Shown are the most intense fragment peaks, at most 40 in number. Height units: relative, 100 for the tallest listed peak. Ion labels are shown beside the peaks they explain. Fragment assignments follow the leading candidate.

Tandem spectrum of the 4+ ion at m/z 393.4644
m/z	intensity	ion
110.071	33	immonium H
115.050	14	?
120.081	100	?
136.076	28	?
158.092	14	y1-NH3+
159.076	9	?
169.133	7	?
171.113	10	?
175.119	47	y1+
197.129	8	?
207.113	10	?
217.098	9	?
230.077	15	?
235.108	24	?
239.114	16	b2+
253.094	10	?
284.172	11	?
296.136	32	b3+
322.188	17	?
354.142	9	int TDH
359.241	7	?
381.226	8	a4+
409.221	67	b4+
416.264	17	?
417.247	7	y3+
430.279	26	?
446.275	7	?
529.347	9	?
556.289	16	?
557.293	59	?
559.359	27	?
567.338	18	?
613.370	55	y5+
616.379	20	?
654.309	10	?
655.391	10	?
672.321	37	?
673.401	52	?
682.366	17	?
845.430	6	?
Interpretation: THGIPVTDHPVIER
ID confidence: 90%
Mods: none | Monoisotopic mass: 1569.8263 Da | Error: +1.4 ppm | Matched intensity: 32% | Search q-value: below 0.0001 | From protein: Sas10 C-terminal domain-containing protein (TGME49_316900, S8EQE2) | Residues: 337-350 | Species: Toxoplasma gondii | Stretches of unproven order: T1-H2, P5-H9, P10-V11, I12-E13
Likely interfering peptide: FDAYDHAALR [z=3] - y3+ 359.241, y4+ 430.279, y5+ 567.338, y6+ 682.366, y7+ 845.430

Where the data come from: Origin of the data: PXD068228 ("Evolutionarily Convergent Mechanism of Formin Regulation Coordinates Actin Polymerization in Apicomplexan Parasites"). The origin of the sample is Toxoplasma gondii ME49. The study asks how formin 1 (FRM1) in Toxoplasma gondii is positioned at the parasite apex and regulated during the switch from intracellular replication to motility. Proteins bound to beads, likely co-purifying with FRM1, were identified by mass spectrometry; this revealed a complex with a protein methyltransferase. Conditions of this sample: strain: ME49; extract: in-gel tryptic digest. The peptides come from proteins digested with trypsin. Mass spectrometer: Orbitrap Eclipse.